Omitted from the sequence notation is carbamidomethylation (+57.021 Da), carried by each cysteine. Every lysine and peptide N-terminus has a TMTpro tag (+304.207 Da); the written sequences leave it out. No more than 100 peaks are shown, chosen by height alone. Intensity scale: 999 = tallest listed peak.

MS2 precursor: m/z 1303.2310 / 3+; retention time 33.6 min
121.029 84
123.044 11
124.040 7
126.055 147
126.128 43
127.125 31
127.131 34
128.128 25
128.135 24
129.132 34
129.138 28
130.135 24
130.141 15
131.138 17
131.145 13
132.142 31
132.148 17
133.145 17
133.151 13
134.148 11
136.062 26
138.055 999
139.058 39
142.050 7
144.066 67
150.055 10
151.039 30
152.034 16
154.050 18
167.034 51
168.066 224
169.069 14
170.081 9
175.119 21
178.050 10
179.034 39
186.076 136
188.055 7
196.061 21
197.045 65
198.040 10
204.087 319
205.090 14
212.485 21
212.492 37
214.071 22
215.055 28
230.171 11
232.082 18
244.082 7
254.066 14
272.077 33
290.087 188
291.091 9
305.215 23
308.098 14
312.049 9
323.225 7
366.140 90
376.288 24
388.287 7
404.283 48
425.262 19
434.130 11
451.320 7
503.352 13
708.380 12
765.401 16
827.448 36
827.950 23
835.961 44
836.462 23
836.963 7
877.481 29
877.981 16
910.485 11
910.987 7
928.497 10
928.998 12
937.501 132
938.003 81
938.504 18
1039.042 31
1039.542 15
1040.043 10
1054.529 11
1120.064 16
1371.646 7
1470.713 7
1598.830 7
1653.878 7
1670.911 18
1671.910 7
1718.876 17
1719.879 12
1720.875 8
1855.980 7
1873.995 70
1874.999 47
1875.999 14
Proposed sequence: VVN(HexNAc4Hex5NeuGc2)STTGPGEHLR
Confidence in the match: probable
Elemental formula: C149[13C]7H256N26[15N]2O86; Monoisotopic mass: 3906.6695 Da; Share of listed intensity explained: 76%; From protein: Thrombospondin-1 (Thbs1, P35441); Taxon: Mus musculus; Neutral mass: 3906.671 Da
Fragment assignments: 138.055 -> HexNAc fragment oxonium; 204.087 -> HexNAc oxonium; 168.066 -> HexNAc-2H2O oxonium; 290.087 -> NeuGc-H2O oxonium; 186.076 -> HexNAc-H2O oxonium; 937.501 -> Y1²⁺; 366.140 -> HexHexNAc oxonium; 938.003 -> Y1²⁺ iso1; 1873.995 -> Y1; 144.066 -> HexNAc fragment oxonium; 404.283 -> b1; 1874.999 -> Y1 iso1; 835.961 -> Y0²⁺; 126.128 -> reporter; 139.058 -> HexNAc fragment oxonium iso1; 127.131 -> reporter; 129.132 -> reporter; 127.125 -> reporter; 132.142 -> reporter; 1039.042 -> Y2²⁺; 129.138 -> reporter; 128.128 -> reporter; 130.135 -> reporter; 376.288 -> a1; 128.135 -> reporter; 836.462 -> Y0²⁺ iso1; 305.215 -> cleaved tag; 175.119 -> y1; 425.262 -> y3; 938.504 -> Y1²⁺ iso2; 1670.911 -> Y0; 133.145 -> reporter; 132.148 -> reporter; 131.138 -> reporter; 1120.064 -> Y3²⁺; 765.401 -> y7; 130.141 -> reporter; 1039.542 -> Y2²⁺ iso1; 1875.999 -> Y1 iso2; 308.098 -> NeuGc oxonium; 205.090 -> HexNAc oxonium iso1; 169.069 -> HexNAc-2H2O oxonium iso1; 131.145 -> reporter; 133.151 -> reporter; 503.352 -> b2; 708.380 -> y6; 1054.529 -> y10; 134.148 -> reporter; 1040.043 -> Y2²⁺ iso2; 291.091 -> NeuGc-H2O oxonium iso1; 836.963 -> Y0²⁺ iso2; 1671.910 -> Y0 iso1

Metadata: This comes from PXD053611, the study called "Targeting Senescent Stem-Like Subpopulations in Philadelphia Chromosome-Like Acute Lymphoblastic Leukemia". Sample: Mus musculus. Conditions of this sample: run type: fraction series; material: leukemia cells from xenograft; health: CRLF2-rearranged Ph-like B-cell acute lymphoblastic leukemia; treatment: ruxolitinib in vivo; extract: TiO2 phosphopeptide enrichment; mixed channels: ruxolitinib 0, 3, 7, 28, 56 days in two xenograft models; fraction: 8. Proteolysis: trypsin. Note that the data were acquired on Q Exactive HF with HCD fragmentation.